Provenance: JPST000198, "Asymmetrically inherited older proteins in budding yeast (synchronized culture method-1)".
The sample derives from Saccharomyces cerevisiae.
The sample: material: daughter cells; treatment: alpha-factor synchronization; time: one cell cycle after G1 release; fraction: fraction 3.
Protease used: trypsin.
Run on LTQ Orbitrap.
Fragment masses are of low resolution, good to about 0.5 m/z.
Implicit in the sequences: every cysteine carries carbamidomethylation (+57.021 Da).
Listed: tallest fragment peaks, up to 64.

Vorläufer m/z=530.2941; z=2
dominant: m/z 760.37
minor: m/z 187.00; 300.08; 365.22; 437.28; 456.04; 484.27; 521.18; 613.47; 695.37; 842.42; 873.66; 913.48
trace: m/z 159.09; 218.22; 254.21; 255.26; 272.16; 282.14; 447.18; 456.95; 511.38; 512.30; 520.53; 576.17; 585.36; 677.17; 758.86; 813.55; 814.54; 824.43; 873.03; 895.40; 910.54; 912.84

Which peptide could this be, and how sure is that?
DAIFELFAK[Label:13C(6)]
Certainty: almost certain
Next best: none

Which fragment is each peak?
a2 = 159.09, b2 = 187.00, a3 = 272.16, b3 = 300.08, y7(2+) = 437.28, b4 = 447.18, y4 = 484.27, parent-18(2+) = 521.18, b5 = 576.17, y5 = 613.47, y6 = 760.37, y7 = 873.66

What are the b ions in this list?
b2, b3, b4 and b5.

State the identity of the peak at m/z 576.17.
The ion b5 gives the peak at m/z 576.17; it corresponds to the first 5 residues (DAIFE), charge 1+.

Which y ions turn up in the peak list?
y4, y5, y6 and y7.

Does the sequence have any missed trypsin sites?
None.